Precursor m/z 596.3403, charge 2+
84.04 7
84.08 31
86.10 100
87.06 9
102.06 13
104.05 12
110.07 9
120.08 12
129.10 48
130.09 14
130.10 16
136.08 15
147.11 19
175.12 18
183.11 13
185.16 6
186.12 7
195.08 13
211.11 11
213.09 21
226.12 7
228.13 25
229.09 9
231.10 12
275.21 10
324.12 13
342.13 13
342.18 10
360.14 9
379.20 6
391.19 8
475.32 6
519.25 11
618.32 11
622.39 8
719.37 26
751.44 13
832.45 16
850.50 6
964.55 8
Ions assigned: y1 (147.11) | y2 (275.21) | y4 (475.32) | y5 (622.39) | y6 (751.44) | y7 (850.50) | y8 (964.55) | b2 (228.13) | b3 (342.18) | y1-H2O (129.10) | y1-NH3 (130.09) | b2-NH3 (211.11) | imm. E-H2O (84.04) | imm. K-NH3 (84.08) | imm. L/I (86.10) | imm. N (87.06) | imm. E (102.06) | imm. F (120.08)
Likeliest peptide: LNNVEFSLKK
Match confidence: very strong, 99%
Mods: none
Chemical formula: C54H90N14O16
Matched intensity: 56%
Bonds covered: 7 of 9
Precursor neutral mass: 1190.666 Da

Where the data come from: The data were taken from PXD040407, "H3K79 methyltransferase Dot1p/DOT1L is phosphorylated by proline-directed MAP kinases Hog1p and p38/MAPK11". Organism of origin: Saccharomyces cerevisiae. Sample conditions: material: purified Dot1p protein (gel band). Peptides were produced with trypsin as the protease. The spectra were recorded on Q Exactive HF.